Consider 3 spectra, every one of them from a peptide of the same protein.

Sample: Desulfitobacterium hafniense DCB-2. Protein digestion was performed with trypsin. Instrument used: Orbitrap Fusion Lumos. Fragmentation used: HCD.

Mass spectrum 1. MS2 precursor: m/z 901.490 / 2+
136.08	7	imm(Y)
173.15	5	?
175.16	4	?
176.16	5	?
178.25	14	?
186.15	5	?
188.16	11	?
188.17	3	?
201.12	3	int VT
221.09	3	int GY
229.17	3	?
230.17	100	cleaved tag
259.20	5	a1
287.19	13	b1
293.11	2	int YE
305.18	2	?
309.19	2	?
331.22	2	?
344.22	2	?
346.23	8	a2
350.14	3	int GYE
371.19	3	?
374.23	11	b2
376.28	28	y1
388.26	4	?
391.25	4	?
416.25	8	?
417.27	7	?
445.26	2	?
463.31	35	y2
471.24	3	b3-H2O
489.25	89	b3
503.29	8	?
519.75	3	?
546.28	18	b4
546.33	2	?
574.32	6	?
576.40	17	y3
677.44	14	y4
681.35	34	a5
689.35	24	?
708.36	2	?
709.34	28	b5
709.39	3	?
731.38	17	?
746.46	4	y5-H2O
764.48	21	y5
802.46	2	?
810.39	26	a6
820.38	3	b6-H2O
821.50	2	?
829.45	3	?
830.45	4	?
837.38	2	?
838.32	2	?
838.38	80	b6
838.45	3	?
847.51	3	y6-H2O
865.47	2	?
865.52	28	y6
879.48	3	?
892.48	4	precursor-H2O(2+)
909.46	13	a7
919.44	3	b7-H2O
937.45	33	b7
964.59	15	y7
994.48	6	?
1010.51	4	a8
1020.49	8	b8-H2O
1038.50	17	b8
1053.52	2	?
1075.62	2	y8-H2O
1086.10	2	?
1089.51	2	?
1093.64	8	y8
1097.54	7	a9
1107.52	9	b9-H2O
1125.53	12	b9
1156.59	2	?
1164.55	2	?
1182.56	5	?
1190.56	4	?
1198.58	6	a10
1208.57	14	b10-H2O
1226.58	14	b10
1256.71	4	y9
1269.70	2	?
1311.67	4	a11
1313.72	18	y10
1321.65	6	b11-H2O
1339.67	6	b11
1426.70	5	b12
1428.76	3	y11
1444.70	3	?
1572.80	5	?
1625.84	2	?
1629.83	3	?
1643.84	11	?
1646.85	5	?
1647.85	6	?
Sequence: (+229.16)-GSDGYEVTSTLSK(+229.16) - 0.99

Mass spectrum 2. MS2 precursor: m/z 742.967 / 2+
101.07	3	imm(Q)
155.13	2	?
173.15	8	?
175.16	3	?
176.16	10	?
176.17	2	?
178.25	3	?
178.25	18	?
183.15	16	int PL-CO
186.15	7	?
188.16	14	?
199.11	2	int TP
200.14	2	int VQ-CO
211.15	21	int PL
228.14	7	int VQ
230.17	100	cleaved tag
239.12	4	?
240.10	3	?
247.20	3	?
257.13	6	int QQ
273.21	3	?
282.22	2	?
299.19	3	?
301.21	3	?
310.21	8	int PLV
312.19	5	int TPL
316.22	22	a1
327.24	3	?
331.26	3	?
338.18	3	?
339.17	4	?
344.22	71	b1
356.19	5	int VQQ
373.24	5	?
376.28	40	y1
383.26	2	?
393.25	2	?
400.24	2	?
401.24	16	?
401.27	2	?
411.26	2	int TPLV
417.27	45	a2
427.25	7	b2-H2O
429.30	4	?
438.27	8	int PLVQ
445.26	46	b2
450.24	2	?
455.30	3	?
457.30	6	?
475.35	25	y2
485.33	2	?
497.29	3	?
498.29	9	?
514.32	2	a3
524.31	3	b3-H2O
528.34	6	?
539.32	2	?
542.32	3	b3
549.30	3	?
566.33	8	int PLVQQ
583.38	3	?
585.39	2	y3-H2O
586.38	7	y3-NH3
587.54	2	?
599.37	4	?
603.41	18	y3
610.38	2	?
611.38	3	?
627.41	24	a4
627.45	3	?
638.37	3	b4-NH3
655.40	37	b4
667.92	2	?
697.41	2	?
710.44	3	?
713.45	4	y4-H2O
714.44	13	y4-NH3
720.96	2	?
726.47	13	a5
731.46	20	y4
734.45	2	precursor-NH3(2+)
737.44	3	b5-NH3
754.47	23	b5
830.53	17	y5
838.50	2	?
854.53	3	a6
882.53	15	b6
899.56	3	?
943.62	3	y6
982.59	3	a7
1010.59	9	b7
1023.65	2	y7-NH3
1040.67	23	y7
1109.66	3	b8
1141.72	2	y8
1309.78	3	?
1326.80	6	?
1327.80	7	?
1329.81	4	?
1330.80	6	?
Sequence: (+229.16)-NTPLVQQVK(+229.16) - 0.99

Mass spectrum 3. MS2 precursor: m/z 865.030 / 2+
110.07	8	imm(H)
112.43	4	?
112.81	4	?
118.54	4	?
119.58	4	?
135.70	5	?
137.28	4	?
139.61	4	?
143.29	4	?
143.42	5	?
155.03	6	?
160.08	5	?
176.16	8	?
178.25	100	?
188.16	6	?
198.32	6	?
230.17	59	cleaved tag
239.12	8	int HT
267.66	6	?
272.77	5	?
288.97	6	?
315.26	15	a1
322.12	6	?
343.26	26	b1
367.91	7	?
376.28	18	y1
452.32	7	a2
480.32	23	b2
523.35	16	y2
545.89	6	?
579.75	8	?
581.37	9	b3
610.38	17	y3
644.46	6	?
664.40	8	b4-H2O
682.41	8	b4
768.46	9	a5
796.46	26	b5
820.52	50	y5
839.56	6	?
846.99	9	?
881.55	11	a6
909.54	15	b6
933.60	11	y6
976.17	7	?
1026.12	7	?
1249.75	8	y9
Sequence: (+229.16)-IHTTNIPLSFK(+229.16) - 0.99

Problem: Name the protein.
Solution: GerMN domain-containing protein (Dhaf_0896, B8FY72).

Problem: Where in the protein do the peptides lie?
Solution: GSDGYEVTSTLSK (199-211), NTPLVQQVK (215-223), IHTTNIPLSFK (234-244).

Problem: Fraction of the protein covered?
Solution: Covered residues: 33/356 (9%).